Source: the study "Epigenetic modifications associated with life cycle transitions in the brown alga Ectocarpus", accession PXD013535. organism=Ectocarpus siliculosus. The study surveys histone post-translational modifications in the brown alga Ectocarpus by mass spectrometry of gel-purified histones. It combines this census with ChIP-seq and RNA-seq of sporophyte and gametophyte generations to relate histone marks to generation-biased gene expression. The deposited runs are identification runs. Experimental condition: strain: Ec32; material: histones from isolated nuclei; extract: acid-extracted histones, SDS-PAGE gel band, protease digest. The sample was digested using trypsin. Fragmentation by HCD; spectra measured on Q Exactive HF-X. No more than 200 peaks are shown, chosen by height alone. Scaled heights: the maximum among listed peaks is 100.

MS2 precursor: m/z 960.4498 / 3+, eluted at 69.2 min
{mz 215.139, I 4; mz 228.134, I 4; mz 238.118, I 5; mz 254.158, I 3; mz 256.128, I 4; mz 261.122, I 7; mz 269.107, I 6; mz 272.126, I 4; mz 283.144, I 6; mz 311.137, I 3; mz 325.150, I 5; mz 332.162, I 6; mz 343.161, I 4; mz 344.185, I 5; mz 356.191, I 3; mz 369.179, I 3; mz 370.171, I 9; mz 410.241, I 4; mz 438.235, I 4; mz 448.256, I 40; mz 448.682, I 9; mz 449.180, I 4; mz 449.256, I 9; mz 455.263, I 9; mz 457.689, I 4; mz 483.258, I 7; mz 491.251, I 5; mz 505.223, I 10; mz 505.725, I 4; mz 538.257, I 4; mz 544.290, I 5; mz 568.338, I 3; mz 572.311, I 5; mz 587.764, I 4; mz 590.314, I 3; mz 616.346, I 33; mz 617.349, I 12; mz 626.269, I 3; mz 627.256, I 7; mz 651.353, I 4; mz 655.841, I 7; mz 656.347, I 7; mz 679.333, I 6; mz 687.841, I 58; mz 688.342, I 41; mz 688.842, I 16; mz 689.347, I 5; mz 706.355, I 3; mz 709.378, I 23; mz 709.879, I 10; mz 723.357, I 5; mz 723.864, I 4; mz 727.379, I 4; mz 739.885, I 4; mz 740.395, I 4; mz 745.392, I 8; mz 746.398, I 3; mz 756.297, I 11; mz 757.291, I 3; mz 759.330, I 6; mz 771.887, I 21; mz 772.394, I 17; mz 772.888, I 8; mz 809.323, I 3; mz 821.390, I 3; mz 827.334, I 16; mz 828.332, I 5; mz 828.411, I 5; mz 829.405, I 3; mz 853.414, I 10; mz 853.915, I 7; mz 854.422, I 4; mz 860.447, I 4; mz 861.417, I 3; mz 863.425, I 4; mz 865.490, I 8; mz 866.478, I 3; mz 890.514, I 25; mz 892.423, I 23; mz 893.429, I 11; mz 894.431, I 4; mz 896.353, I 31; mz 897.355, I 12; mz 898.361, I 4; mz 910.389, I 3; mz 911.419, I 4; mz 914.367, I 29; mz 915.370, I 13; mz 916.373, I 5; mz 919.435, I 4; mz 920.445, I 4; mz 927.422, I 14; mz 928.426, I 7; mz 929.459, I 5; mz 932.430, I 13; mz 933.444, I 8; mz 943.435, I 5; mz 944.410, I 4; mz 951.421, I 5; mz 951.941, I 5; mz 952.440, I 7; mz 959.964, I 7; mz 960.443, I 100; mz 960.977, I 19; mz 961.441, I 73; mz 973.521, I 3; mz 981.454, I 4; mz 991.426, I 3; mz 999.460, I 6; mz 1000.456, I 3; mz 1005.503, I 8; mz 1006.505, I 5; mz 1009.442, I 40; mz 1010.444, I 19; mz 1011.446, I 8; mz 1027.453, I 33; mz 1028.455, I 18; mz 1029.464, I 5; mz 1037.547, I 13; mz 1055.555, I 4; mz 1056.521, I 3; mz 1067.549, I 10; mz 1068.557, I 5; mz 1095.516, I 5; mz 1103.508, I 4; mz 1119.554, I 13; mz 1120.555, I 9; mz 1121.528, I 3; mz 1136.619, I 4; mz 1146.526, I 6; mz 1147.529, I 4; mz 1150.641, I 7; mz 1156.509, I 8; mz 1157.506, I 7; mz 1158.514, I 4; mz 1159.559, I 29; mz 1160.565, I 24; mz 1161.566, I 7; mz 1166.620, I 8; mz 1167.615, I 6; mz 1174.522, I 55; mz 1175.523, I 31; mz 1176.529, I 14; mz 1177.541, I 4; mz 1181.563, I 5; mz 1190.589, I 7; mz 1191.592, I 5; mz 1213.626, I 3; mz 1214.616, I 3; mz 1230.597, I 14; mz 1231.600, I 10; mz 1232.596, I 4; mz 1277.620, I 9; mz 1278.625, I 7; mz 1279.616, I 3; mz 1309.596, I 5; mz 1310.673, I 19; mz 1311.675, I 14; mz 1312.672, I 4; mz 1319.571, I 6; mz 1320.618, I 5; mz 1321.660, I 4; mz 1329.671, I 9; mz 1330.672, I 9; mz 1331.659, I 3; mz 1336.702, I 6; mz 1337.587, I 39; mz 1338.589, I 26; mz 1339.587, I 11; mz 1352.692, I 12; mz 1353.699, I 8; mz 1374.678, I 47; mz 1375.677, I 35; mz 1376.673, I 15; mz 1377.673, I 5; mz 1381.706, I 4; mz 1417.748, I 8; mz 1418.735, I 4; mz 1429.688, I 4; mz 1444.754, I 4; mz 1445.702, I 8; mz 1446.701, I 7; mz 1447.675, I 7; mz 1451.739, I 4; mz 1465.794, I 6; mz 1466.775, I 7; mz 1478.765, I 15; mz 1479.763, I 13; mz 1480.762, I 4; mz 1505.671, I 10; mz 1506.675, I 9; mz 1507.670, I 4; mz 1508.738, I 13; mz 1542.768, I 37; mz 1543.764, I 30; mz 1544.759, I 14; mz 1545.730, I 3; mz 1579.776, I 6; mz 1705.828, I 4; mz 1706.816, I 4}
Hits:
1. MHTEQEASIFYPAPSANIM[Oxidation]EPAPGFK (99%)
Modified residues: oxidation on M19
Elemental formula: C129H191N31O40S2
Explained intensity: 62%
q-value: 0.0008
From protein: thioredoxin-dependent peroxiredoxin (PRX2, D7G6K3)
Residues: 59-84
Taxon: Ectocarpus siliculosus
Assignments: [(448.256, "y4"), (616.346, "y6 +PA"), (745.392, "y7 +E"), (892.423, "y8 +M[Oxidation]"), (1005.503, "y9 +I"), (1119.554, "y10 +N"), (1190.589, "y11 +A"), (1277.620, "y12 +S"), (1374.678, "y13 +P"), (687.841, "y13(2+)"), (1445.702, "y14 +A"), (723.357, "y14(2+)"), (1542.768, "y15 +P"), (771.887, "y15(2+)"), (1705.828, "y16 +Y"), (853.414, "y16(2+)"), (269.107, "b2 +MH"), (627.256, "b5 +TEQ"), (756.297, "b6 +E"), (827.334, "b7 +A"), (914.367, "b8 +S"), (457.689, "b8(2+)"), (1027.453, "b9 +I"), (1174.522, "b10 +F"), (587.764, "b10(2+)"), (1337.587, "b11 +Y"), (1505.671, "b13 +PA"), (727.379, "y7-H2O"), (1055.555, "y10-CH4SO"), (1213.626, "y12-CH4SO"), (1310.673, "y13-CH4SO"), (655.841, "y13-CH4SO(2+)"), (679.333, "y13-NH3(2+)"), (1381.706, "y14-CH4SO"), (1478.765, "y15-CH4SO"), (739.885, "y15-CH4SO(2+)"), (809.323, "b7-H2O"), (896.353, "b8-H2O"), (448.682, "b8-H2O(2+)"), (1009.442, "b9-H2O"), (505.223, "b9-H2O(2+)"), (1156.509, "b10-H2O"), (1319.571, "b11-H2O"), (999.460, "a9"), (1146.526, "a10"), (1309.596, "a11"), (228.134, "NI internal"), (238.118, "APS-H2O internal"), (256.128, "APS internal"), (261.122, "YP internal"), (283.144, "FY-CO internal"), (311.137, "FY internal"), (332.162, "YPA internal"), (370.171, "PSAN internal"), (483.258, "PSANI internal"), (449.180, "b8-H2O(2+) iso1"), (449.256, "y4 iso1"), (505.725, "b9-H2O(2+) iso1"), (617.349, "y6 iso1"), (656.347, "y13-CH4SO(2+) iso1"), (688.342, "y13(2+) iso1"), (688.842, "y13(2+) iso2"), (689.347, "y13(2+) iso3"), (723.864, "y14(2+) iso1"), (746.398, "y7 iso1"), (772.394, "y15(2+) iso1"), (828.332, "b7 iso1"), (853.915, "y16(2+) iso1"), (854.422, "y16(2+) iso2"), (893.429, "y8 iso1"), (894.431, "y8 iso2"), (897.355, "b8-H2O iso1"), (898.361, "b8-H2O iso2"), (915.370, "b8 iso1"), (916.373, "b8 iso2"), (1000.456, "a9 iso1"), (1006.505, "y9 iso1"), (1010.444, "b9-H2O iso1"), (1011.446, "b9-H2O iso2"), (1028.455, "b9 iso1"), (1029.464, "b9 iso2"), (1120.555, "y10 iso1"), (1147.529, "a10 iso1"), (1157.506, "b10-H2O iso1"), (1158.514, "b10-H2O iso2"), (1175.523, "b10 iso1"), (1176.529, "b10 iso2"), (1177.541, "b10 iso3"), (1191.592, "y11 iso1"), (1278.625, "y12 iso1"), (1311.675, "y13-CH4SO iso1"), (1312.672, "y13-CH4SO iso2"), (1338.589, "b11 iso1"), (1339.587, "b11 iso2"), (1375.677, "y13 iso1"), (1376.673, "y13 iso2"), (1377.673, "y13 iso3"), (1446.701, "y14 iso1"), (1479.763, "y15-CH4SO iso1"), (1480.762, "y15-CH4SO iso2"), (1506.675, "b13 iso1"), (1507.670, "b13 iso2"), (1543.764, "y15 iso1"), (1544.759, "y15 iso2")]